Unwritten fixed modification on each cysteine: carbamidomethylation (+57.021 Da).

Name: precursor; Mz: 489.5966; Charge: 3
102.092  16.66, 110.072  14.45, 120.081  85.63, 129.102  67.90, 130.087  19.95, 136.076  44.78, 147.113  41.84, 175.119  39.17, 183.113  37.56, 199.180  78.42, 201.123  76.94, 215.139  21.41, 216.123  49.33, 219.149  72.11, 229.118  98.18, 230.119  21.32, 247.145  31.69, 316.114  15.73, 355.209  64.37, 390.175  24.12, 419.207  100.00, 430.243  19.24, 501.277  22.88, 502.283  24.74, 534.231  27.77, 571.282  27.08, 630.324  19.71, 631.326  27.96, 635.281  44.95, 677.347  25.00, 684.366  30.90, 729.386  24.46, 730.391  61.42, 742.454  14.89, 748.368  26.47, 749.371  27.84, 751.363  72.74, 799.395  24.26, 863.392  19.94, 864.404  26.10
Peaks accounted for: 147.113 -> y1, 677.347 -> y12++, 229.118 -> b2, 129.102 -> y1-H2O, 130.087 -> y1-NH3, 201.123 -> a2, 136.076 -> imm Y
Sequence: LDEALKETSAYVK - 0.90
PTMs: none
Chemical formula: C65H107N15O23
Calculated mass: 1465.7664 Da
Error: +1.1 ppm
Bond coverage: 3 of 12
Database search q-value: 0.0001
From protein: PFtsY, plastid signal recognition particle receptor (PFtsY, D7FVJ7)
Protein positions: 123-135
Protein's organism: Ectocarpus siliculosus
Likely also present: FVVEAPSAR, 2+, precursor 488.27. Ions: 175.119 -> y1, 247.145 -> b2, 430.243 -> y4, 501.277 -> y5, 630.324 -> y6, 729.386 -> y7

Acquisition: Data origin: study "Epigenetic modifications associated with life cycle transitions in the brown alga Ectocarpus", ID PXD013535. Origin (species): Ectocarpus siliculosus. Conditions of this sample: strain: Ec32; material: histones from isolated nuclei; extract: acid-extracted histones, SDS-PAGE gel band, protease digest. The peptides result from digestion with trypsin. The instrument was Q Exactive HF-X, and the fragmentation method was HCD.